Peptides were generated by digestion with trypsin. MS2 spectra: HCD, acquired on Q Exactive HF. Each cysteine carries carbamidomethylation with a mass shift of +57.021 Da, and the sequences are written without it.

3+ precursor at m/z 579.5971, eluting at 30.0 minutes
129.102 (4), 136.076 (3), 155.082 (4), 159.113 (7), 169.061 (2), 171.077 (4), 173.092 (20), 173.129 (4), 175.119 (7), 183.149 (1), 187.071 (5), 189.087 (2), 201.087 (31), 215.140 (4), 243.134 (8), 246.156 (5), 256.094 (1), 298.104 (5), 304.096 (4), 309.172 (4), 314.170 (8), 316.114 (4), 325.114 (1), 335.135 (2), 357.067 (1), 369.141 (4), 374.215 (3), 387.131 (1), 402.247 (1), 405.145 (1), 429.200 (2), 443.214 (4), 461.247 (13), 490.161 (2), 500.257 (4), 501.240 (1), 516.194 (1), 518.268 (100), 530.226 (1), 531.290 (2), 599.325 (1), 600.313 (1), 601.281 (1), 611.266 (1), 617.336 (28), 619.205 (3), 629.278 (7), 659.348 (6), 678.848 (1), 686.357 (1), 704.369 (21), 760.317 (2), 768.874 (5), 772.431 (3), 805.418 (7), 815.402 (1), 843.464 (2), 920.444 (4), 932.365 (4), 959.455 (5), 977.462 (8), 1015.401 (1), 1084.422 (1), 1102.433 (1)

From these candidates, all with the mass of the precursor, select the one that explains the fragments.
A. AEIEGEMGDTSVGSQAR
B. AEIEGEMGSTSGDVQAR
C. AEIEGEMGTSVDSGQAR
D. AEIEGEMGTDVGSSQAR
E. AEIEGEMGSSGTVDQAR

Answer: A (AEIEGEMGDTSVGSQAR). b and y ions matched: 17 for A, 10 for B, 11 for C, 12 for D and 10 for E.

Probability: 99%
Ion assignments: [(175.119, "y1"), (246.156, "y2"), (374.215, "y3"), (461.247, "y4"), (518.268, "y5"), (617.336, "y6"), (309.172, "y6^2"), (704.369, "y7"), (805.418, "y8"), (920.444, "y9"), (977.462, "y10"), (201.087, "b2"), (314.170, "b3"), (443.214, "b4"), (629.278, "b6"), (760.317, "b7"), (932.365, "b9"), (500.257, "y5-H2O"), (501.240, "y5-NH3"), (599.325, "y6-H2O"), (600.313, "y6-NH3"), (686.357, "y7-H2O"), (959.455, "y10-H2O"), (611.266, "b6-H2O"), (1015.401, "b10-H2O"), (1102.433, "b11-H2O"), (173.092, "a2"), (601.281, "a6"), (169.061, "int EG-H2O"), (171.077, "int TS-H2O"), (187.071, "int EG"), (189.087, "int TS"), (215.140, "int EI-CO"), (243.134, "int EI"), (298.104, "int EGE-H2O"), (304.096, "int MGD"), (316.114, "int EGE"), (405.145, "int MGDT"), (429.200, "int EIEG")]